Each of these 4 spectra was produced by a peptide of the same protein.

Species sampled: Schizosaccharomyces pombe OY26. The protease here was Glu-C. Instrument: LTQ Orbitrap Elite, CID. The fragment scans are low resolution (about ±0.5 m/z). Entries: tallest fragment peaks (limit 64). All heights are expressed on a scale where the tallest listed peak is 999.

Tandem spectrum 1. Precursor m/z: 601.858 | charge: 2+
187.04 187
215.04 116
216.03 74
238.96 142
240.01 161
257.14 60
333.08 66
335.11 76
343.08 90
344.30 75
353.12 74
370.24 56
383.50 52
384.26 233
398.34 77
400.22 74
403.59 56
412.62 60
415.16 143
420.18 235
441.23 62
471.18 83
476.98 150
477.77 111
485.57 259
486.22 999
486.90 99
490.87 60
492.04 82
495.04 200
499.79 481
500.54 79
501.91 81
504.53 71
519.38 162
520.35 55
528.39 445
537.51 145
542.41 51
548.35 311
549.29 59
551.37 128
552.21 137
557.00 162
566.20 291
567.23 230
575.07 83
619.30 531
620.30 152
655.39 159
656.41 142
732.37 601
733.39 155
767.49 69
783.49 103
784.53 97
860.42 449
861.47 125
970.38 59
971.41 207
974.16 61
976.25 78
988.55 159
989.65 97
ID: TIQKIAKSKGE
Reliability: 99%
Ions assigned: 333.08 is y3+; 420.18 is y4+; 548.35 is y5+; 619.30 is y6+; 732.37 is y7+; 860.42 is y8+; 988.55 is y9+; 495.04 is y9++; 551.37 is y10++; 215.04 is b2+; 343.08 is b3+; 471.18 is b4+; 655.39 is b6+; 783.49 is b7+; 499.79 is b9++; 528.39 is b10++; 187.04 is a2+ or y2-H2O+; 549.29 is y5+ 13C; 620.30 is y6+ 13C; 733.39 is y7+ 13C; 861.47 is y8+ 13C; 989.65 is y9+ 13C

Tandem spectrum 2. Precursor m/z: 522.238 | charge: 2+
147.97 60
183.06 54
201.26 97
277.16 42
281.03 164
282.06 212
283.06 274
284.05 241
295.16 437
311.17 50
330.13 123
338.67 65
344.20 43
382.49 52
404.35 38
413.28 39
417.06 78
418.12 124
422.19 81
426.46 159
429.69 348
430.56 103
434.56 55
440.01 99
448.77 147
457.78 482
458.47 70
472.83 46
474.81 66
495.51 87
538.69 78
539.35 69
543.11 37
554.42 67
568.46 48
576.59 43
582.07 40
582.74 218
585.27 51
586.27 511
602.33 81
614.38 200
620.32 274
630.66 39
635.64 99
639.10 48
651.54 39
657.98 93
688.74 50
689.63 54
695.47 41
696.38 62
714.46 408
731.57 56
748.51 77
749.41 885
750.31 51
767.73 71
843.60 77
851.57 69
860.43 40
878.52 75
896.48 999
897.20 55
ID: (+42.01)-SAEQKYFE
Reliability: 99%
Ions assigned: 147.97 is y1+; 295.16 is y2+; 586.27 is y4+; 714.46 is y5+; 422.19 is y6++; 457.78 is y7++; 201.26 is b2+; 330.13 is b3+; 749.41 is b6+; 896.48 is b7+; 277.16 is y2-H2O+; 696.38 is y5-H2O+; 183.06 is b2-H2O+; 878.52 is b7-H2O+; 448.77 is b7++ or y7-H2O++; 750.31 is b6+ 13C

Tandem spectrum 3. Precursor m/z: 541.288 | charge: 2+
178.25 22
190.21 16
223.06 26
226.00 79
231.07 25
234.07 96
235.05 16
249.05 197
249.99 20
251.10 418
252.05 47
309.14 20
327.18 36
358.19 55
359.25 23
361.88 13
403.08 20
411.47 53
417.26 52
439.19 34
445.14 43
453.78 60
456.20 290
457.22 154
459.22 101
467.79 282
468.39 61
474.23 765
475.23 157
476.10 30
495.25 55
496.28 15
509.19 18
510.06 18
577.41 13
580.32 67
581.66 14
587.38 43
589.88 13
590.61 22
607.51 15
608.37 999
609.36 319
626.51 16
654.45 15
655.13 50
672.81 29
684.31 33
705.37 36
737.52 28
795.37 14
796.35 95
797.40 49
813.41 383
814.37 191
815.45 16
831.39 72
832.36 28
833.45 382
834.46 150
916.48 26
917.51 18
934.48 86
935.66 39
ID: LHPFLPQTE
Reliability: 99%
Ions assigned: 249.05 is y2+; 474.23 is y4+; 587.38 is y5+; 831.39 is y7+; 251.10 is b2+; 495.25 is b4+; 608.37 is b5+; 705.37 is b6+; 833.45 is b7+; 934.48 is b8+; 467.79 is b8++; 231.07 is y2-H2O+; 456.20 is y4-H2O+; 234.07 is b2-NH3+; 916.48 is b8-H2O+; 223.06 is a2+; 580.32 is a5+; 475.23 is y4+ 13C; 496.28 is b4+ 13C; 609.36 is b5+ 13C; 832.36 is y7+ 13C; 834.46 is b7+ 13C; 935.66 is b8+ 13C

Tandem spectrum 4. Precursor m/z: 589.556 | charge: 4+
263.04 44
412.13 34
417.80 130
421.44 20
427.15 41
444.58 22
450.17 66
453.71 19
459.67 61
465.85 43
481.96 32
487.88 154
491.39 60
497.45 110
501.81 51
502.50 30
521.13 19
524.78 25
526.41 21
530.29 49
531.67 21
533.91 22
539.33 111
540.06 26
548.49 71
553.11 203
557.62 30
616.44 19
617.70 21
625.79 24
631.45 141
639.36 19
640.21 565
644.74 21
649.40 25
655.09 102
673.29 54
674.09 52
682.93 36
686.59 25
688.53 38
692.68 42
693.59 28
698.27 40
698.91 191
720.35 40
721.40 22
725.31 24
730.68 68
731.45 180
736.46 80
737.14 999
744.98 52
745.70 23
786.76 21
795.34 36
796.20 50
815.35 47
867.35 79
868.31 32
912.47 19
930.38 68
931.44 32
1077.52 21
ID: QRIKSNFKYIPLTKEDMDE
Reliability: 99%
Ions assigned: 263.04 is y2+; 867.35 is y7+; 1077.52 is y9+; 539.33 is y9++; 526.41 is b4+; 640.21 is b10++; 688.53 is b11++; 744.98 is b12++; 497.45 is b12+++; 655.09 is b16+++; 737.14 is b18+++ or y18-H2O+++; 868.31 is y7+ 13C

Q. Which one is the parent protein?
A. Uncharacterized oxidoreductase C26F1.07 (SPAC26F1.07, Q10494).

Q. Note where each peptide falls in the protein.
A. SAEQKYFE (2-9), LHPFLPQTE (192-200), TIQKIAKSKGE (237-247), QRIKSNFKYIPLTKEDMDE (274-292).

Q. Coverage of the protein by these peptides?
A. The coverage comes to 47 of 321 residues, or 15%.